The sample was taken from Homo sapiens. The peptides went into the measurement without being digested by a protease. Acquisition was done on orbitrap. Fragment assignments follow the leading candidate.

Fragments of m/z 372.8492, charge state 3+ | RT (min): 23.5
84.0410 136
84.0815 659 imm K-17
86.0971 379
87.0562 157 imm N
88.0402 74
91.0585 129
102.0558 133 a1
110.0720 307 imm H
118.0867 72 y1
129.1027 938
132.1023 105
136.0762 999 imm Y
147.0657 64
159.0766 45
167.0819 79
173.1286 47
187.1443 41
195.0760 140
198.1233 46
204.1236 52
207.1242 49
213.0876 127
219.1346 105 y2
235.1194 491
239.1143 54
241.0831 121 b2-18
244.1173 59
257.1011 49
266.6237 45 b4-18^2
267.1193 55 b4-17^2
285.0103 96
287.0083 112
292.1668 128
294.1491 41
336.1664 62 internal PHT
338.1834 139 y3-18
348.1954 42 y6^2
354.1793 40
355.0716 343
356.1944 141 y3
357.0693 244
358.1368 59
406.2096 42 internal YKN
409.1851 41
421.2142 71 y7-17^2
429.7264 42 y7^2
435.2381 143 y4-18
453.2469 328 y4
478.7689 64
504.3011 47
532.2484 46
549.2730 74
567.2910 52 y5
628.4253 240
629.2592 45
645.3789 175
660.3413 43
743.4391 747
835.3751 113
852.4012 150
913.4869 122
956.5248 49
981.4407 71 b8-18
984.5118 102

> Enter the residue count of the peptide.
A total of 9 residues.

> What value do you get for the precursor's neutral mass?
The expression (m/z − 1.00728) × 3 evaluates to 1115.526 Da.

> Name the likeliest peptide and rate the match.
EEYKNPHTV
Match confidence: 0.99
Other possibilities: none found

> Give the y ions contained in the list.
y1, y2, y3, y4, y5, y6 and y7.

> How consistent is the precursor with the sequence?
From the calculated m/z, 372.8489, an error of +0.9 ppm follows.